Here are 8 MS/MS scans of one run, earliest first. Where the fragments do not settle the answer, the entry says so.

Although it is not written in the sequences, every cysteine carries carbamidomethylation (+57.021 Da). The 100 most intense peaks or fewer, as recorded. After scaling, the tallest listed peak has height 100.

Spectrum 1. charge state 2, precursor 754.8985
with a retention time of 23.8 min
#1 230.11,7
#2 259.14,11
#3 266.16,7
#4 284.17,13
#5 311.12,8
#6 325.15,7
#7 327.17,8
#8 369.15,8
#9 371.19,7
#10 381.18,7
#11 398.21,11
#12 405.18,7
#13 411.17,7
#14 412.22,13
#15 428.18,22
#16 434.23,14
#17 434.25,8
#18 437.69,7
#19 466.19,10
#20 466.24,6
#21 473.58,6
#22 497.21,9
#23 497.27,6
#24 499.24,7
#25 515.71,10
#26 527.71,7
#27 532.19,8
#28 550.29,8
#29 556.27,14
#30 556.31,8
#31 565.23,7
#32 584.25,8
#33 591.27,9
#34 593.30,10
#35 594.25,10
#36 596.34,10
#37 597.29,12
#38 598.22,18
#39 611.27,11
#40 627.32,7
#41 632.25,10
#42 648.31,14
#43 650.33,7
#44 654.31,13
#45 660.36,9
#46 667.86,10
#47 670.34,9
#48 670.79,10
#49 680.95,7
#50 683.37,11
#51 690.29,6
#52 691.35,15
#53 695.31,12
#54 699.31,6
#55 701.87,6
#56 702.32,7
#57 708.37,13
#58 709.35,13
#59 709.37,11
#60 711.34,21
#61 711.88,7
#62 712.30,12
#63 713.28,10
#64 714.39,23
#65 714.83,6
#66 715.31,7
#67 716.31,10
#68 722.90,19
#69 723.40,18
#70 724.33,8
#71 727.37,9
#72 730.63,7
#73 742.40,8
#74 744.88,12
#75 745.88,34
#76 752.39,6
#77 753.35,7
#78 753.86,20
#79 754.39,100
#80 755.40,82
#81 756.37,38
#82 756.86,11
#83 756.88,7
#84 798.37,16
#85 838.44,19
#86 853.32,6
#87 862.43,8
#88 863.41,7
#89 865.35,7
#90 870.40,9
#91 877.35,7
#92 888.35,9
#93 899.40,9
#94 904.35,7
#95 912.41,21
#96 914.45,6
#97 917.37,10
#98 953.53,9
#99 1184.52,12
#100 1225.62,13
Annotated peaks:
284.17 → y2
398.21 → y3
497.27 → y4
596.34 → y5
953.53 → y8
428.18 → b5
556.27 → b6
327.17 → b7^2
1225.62 → b12
266.16 → y2-H2O
381.18 → y3-NH3
722.90 → prec-CH4SO^2
745.88 → prec-H2O^2
723.40 → prec-CH4SO^2 M+1
Putative peptide: SGPGEKPM[Oxidation]IVVNHK (firm)
Modified residues: oxidation on M8 | Elemental formula: C65H109N19O20S | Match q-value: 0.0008 | Termini: one end was not made by the enzyme

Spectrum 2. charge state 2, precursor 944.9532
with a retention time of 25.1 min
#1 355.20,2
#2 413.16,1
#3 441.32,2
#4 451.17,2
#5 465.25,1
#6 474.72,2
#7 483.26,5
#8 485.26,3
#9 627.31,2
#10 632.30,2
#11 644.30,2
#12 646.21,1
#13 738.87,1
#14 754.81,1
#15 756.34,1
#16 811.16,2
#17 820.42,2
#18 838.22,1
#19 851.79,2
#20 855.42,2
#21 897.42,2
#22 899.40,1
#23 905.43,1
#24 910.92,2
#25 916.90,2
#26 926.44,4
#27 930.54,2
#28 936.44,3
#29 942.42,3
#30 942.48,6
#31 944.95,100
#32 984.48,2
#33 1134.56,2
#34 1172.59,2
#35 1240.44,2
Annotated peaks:
632.30 → y7
905.43 → y10
355.20 → b4
483.26 → b5
627.31 → b7
756.34 → b8
855.42 → b9
984.48 → b10
465.25 → b5-H2O
936.44 → prec-NH3^2
944.95 → prec^2
Putative peptide: VPASQGSEVESSVGGGSAQR (tentative)

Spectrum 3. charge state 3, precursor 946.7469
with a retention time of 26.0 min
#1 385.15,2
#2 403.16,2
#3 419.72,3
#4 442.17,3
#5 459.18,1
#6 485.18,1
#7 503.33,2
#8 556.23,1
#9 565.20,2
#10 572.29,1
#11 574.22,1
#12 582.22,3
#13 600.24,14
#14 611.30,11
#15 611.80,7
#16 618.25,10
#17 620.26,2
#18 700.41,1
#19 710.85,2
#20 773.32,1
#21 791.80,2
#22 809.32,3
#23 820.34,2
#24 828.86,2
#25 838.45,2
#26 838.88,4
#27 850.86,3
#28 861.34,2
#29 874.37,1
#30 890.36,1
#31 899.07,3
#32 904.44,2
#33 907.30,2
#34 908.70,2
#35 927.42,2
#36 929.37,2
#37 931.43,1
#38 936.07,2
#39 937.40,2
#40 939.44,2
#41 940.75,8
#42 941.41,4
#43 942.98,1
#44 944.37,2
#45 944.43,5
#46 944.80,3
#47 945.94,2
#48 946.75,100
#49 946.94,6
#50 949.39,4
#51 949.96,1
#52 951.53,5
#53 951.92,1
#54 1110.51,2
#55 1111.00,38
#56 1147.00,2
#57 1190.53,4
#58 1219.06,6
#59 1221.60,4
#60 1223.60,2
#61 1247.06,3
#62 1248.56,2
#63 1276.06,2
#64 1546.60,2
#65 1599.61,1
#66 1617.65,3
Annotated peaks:
503.33 → y4
1221.60 → y10
611.30 → y10^2
710.85 → y12^2
1111.00 → y22^2
1247.06 → y26^2
403.16 → b6
618.25 → b9
1546.60 → b20
1617.65 → b21
385.15 → b6-H2O
442.17 → b7-H2O
600.24 → b9-H2O
1599.61 → b21-H2O
940.75 → prec-H2O^3
946.75 → prec^3
611.80 → y10^2 M+1
Putative peptide: SGGSGGGSAPGGGSEGGSDQAPEAEYEEVKK (tentative)

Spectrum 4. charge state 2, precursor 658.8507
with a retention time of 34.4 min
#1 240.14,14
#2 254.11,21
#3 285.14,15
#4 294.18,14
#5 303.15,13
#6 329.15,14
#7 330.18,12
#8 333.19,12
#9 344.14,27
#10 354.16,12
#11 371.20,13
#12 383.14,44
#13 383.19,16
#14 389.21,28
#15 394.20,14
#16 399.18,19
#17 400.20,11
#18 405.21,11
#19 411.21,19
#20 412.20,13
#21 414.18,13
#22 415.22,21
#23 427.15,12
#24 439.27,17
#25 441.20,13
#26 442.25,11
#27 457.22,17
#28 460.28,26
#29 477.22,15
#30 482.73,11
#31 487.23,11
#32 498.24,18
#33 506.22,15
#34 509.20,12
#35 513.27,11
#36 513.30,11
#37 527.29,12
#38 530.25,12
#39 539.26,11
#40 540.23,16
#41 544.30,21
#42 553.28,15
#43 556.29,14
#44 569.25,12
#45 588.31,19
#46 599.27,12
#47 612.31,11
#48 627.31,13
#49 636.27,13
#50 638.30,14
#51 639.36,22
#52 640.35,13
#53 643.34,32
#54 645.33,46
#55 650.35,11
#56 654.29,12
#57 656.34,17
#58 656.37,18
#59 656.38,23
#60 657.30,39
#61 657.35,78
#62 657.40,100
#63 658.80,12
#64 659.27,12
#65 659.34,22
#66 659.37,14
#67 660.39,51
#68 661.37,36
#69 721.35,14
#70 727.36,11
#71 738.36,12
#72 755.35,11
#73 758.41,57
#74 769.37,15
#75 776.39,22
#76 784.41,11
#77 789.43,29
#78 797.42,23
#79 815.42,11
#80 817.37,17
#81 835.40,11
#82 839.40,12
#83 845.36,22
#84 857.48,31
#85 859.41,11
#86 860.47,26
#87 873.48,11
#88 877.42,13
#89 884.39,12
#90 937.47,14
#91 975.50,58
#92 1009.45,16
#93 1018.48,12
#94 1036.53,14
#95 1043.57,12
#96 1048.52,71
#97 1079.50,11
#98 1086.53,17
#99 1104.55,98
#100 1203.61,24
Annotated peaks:
460.28 → y4
789.43 → y7
860.47 → y8
975.50 → y9
1104.55 → y10
1203.61 → y11
457.22 → b4
1086.53 → y10-H2O
839.40 → b8-H2O
Putative peptide: IVEDAESIEAIK (firm)
Modified residues: none | Elemental formula: C57H97N13O22 | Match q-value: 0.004 | Termini: one end was not made by the enzyme

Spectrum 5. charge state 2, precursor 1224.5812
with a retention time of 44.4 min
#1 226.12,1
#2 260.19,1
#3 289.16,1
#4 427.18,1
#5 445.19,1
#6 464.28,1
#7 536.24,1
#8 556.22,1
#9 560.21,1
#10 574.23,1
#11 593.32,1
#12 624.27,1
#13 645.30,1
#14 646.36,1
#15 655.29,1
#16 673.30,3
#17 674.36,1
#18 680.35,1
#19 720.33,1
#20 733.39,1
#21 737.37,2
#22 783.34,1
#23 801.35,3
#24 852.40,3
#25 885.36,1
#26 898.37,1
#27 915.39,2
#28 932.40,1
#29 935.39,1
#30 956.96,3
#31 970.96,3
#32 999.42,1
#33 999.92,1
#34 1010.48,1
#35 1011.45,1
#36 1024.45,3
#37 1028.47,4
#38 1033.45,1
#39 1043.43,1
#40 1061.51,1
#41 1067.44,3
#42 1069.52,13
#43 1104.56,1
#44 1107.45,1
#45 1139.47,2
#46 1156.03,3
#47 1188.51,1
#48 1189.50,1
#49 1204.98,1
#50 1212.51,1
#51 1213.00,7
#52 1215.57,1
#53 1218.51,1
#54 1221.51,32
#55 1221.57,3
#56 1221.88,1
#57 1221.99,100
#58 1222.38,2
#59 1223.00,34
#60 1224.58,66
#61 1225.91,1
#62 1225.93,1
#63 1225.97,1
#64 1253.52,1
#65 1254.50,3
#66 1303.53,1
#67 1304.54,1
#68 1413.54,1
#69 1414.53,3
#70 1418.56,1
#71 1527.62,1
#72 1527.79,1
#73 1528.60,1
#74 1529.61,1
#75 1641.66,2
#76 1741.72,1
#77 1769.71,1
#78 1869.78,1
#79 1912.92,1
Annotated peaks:
289.16 → y2
646.36 → y5
733.39 → y6
1104.56 → y10
1912.92 → y18
956.96 → y18^2
1069.52 → y20^2
536.24 → b4
720.33 → b6
932.40 → b8
1033.45 → b9
593.32 → y11-H2O^2
915.39 → b8-NH3
1215.57 → prec-H2O^2
Putative peptide: FYPQPSPDTPDVSGVQSPFINR (tentative)

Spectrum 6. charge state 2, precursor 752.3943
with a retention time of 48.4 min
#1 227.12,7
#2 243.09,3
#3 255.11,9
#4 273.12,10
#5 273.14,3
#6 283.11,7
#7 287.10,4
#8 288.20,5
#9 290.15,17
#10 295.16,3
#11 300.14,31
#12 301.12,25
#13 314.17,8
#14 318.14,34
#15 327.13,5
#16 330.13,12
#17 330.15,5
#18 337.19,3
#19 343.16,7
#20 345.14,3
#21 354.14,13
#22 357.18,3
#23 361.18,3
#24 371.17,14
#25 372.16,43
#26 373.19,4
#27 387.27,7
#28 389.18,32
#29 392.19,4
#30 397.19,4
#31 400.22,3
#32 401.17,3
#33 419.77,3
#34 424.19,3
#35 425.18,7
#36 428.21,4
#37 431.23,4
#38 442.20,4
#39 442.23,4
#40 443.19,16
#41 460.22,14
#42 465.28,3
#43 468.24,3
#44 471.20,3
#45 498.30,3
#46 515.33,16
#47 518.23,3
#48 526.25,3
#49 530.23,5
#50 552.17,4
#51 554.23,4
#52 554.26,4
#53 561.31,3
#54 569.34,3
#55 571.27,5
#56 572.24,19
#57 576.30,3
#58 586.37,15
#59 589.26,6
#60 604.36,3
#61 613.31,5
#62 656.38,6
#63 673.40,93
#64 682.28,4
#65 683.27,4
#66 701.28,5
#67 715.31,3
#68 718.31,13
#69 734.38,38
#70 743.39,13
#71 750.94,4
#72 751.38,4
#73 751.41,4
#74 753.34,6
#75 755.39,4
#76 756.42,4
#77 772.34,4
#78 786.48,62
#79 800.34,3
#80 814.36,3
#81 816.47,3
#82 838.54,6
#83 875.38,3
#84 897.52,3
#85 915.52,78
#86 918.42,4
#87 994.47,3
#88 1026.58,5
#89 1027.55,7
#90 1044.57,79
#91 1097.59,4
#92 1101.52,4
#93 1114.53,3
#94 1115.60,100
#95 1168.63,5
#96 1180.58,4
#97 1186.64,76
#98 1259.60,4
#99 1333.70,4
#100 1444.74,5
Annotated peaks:
288.20 → y2
387.27 → y3
515.33 → y4
586.37 → y5
673.40 → y6
786.48 → y7
915.52 → y8
1044.57 → y9
1115.60 → y10
1186.64 → y11
1333.70 → y12
318.14 → b2
389.18 → b3
460.22 → b4
589.26 → b5
718.31 → b6
918.42 → b8
569.34 → y5-NH3
656.38 → y6-NH3
897.52 → y8-H2O
1097.59 → y10-H2O
1168.63 → y11-H2O
300.14 → b2-H2O
301.12 → b2-NH3
371.17 → b3-H2O
372.16 → b3-NH3
442.20 → b4-H2O
443.19 → b4-NH3
572.24 → b5-NH3
701.28 → b6-NH3
814.36 → b7-NH3
290.15 → a2
361.18 → a3
743.39 → prec-H2O^2
330.13 → internal AEE
400.22 → internal ISAQ
Putative peptide: [Acetyl]-QFAAEEISAQVLR (speculative)

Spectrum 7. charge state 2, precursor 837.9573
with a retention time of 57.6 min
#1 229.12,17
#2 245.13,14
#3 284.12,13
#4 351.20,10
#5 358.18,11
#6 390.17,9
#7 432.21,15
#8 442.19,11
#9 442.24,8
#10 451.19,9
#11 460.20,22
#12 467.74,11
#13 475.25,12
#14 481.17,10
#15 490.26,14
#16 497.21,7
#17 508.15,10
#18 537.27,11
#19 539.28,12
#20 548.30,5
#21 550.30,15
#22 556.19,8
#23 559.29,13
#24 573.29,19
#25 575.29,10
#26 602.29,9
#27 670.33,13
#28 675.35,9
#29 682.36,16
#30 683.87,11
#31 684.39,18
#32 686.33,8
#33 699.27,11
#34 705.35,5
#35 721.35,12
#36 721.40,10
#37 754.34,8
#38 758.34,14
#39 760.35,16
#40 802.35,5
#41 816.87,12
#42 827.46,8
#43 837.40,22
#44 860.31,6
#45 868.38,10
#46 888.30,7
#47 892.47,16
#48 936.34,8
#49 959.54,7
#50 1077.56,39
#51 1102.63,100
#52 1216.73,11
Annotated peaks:
682.36 → y6
892.47 → y8
1102.63 → y10
460.20 → b5
573.29 → b6
670.33 → b7
245.13 → y2-NH3
442.19 → b5-H2O
432.21 → a5
Putative peptide: N[Deamidated]SSGLLPLPLYSGLSR (fair)

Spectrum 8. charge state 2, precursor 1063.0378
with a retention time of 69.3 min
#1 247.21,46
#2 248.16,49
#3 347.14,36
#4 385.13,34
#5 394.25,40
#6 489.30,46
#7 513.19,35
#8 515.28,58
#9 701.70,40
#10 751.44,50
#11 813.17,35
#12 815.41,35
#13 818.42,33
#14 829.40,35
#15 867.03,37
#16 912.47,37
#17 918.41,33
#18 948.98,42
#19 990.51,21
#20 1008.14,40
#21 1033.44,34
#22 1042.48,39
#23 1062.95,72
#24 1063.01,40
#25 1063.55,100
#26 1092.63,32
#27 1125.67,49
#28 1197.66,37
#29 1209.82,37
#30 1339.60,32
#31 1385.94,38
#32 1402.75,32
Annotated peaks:
248.16 → y2
489.30 → y4
751.44 → y6
1092.63 → y9
948.98 → y16^2
918.41 → b8
1033.44 → b9
Putative peptide: DLEQN[Deamidated]GFLDDLIYVLQTK (tentative)

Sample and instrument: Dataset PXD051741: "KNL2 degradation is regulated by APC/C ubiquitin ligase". The sample derives from Arabidopsis thaliana. Sample conditions: extract: IgG bead affinity purification, in-gel tryptic digest. The enzyme used for digestion was trypsin. Instrument: maXis.